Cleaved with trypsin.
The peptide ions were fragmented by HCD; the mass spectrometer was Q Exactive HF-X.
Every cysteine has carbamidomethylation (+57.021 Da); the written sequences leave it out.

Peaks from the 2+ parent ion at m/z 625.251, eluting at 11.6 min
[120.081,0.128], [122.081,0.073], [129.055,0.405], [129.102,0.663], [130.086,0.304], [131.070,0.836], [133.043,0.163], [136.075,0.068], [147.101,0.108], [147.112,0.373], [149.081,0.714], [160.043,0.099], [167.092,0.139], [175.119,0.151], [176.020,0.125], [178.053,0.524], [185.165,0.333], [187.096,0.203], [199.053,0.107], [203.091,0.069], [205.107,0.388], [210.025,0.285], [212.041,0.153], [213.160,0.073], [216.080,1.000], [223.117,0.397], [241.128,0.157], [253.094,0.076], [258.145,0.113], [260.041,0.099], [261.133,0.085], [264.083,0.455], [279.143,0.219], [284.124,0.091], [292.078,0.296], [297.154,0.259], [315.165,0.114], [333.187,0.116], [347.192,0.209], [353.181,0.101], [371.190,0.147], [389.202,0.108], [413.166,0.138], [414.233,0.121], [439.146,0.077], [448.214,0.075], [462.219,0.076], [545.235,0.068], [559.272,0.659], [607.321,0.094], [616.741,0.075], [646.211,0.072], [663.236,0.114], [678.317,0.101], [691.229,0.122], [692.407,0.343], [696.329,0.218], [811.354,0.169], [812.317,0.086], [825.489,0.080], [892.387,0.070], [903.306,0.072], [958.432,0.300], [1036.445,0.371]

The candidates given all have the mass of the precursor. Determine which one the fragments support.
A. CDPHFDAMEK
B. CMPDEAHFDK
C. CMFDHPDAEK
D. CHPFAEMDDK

C; CMFDHPDAEK.

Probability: 0.99
Assigned peaks: imm F (120.081) | y(1)-H2O (129.102) | y(1)-NH3 (130.086) | a(1) (133.043) | y(1) (147.112) | y(2)-H2O (258.145) | a(2) (264.083) | int(PDA) (284.124) | b(2) (292.078) | y(3) (347.192) | int(PDAE) (413.166) | b(3) (439.146) | y(4) (462.219) | y(9)^2+ (545.235) | y(5) (559.272) | p-NH3^2+ (616.741) | a(5) (663.236) | y(6)-H2O (678.317) | b(5) (691.229) | y(6) (696.329) | y(7) (811.354) | b(7) (903.306) | y(8) (958.432)
Further peaks fit a co-eluting peptide: VIGSGCNLDSAR [z=2] - y(1) (175.119) | b(2) (213.160) | y(3) (333.187) | b(5) (414.233) | y(4) (448.214) | y(8) (892.387) | y(10) (1036.445)